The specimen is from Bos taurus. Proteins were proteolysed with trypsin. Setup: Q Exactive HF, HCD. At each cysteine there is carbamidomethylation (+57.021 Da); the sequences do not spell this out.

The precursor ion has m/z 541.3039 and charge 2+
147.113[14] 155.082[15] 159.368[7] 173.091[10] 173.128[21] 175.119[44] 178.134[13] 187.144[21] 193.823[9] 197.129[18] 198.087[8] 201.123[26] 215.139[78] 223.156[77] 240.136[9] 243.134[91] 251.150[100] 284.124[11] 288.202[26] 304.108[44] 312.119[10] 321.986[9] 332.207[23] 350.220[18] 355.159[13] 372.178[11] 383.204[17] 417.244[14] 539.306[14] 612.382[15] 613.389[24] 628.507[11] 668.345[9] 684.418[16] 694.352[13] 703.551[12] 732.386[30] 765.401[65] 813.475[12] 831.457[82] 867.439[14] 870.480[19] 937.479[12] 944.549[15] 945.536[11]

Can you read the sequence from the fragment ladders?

The 2+ precursor ion, m/z 541.3039, has neutral mass 1080.593 Da.

y ladder from the C-terminus, baseline water + proton = 19.018:
y1 175.119: +156.101 = R
y2 288.202: +113.083 = L/I
y3 417.244: +129.042 = E
y? 732.386: +315.142 = a gap, not read here
y? 831.457: +99.071 = V
y? 944.549: +113.092 = L/I
End of the y ladder to MH+: 137.05 = H

Reading the b ions from the N-terminus, with a proton (1.007) as the start:
b2 251.150: +250.143 = tentatively H + L/I, order unknown
b3 350.220: +99.070 = V

Result: HLV[315.142]ELR, incomplete where a mass is shown. L stands for leucine or isoleucine, which have the same mass.

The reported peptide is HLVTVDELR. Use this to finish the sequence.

315.142 = TVD (calculated 315.143)
Peptide mass: 1080.593 Da (calculated).

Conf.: 99%
Peak identities: 251.150 [b2]; 831.457 [y7]; 223.156 [a2]; 175.119 [y1]; 732.386 [y6]; 288.202 [y2]; 332.207 [b3-H2O]; 350.220 [b3]; 944.549 [y8]; 417.244 [y3]